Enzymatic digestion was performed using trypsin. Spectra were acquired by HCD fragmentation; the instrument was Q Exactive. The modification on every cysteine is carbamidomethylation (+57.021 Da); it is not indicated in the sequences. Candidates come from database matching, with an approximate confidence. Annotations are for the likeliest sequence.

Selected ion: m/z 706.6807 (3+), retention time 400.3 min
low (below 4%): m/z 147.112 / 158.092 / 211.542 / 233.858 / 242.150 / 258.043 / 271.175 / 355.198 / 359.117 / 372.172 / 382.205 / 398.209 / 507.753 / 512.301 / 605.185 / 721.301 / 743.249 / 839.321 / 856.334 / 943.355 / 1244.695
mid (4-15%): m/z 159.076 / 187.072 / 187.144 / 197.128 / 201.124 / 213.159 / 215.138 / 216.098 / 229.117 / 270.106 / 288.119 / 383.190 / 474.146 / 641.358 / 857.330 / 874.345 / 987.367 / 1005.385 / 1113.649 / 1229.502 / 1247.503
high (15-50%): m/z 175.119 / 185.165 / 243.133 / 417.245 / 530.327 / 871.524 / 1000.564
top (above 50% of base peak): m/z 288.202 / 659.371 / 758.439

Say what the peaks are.
y1 175.119
y2 288.202
y3 417.245
y4 530.327
y5 659.371
y6 758.439
y7 871.524
y8 1000.564
y9 1113.649
y10 1244.695
b2 187.072
b3 288.119
b8 874.345
b9 1005.385
b11 1247.503
y1-NH3 158.092
y2-NH3 271.175
y5-H2O 641.358
b3-H2O 270.106
b4-H2O 383.190
b8-H2O 856.334
b9-H2O 987.367
b11-H2O 1229.502
a2 159.076
int. LV-CO 185.165
int. TI-CO 187.144
int. TI-H2O 197.128
int. ID-CO 201.124
int. LV 213.159
int. TI 215.138
int. ID 229.117
int. LE 243.133
int. DNE 359.117
int. DDNE 474.146

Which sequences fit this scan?
1) ADTIDDNEMLELVELEIR 99%

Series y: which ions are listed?
y1, y2, y3, y4, y5, y6, y7, y8, y9 and y10.

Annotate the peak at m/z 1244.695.
You are looking at y10 at m/z 1244.695, which corresponds to the last 10 residues (MLELVELEIR), charge 1+.